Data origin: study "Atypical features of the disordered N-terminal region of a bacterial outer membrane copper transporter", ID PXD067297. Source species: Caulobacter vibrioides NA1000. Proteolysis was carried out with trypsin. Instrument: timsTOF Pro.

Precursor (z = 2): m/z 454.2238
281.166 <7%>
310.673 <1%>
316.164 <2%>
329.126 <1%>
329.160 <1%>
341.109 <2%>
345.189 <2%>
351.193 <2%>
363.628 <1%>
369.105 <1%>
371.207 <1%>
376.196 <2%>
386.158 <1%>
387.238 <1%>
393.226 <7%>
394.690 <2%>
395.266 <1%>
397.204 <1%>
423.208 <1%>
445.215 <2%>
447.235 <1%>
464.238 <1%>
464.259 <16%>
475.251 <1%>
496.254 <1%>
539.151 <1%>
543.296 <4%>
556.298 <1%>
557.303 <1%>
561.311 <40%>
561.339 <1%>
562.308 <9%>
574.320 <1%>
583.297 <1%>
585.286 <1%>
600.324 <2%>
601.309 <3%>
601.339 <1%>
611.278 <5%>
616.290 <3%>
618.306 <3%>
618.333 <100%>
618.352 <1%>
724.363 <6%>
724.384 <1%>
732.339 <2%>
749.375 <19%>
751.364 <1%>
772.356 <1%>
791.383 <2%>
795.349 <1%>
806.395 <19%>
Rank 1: TGMGPAFAR
How sure: almost certain, 99%
Precursor mass error: -5.6 ppm
Cleavages seen: 6 of 8
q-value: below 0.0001
Protein match: Carbamoyl phosphate synthase large chain (carB, Q9A4D6)
Organism: Caulobacter vibrioides
Residues the ladder does not order: F7-R9
What each peak is:
393.226  y3
464.259  y4
561.311  y5
618.333  y6
749.375  y7
806.395  y8
376.196  y3-NH3
447.235  y4-NH3
601.309  y6-NH3
732.339  y7-NH3
329.126  b4-H2O
445.215  p-H2O^2+
316.164  internal PAF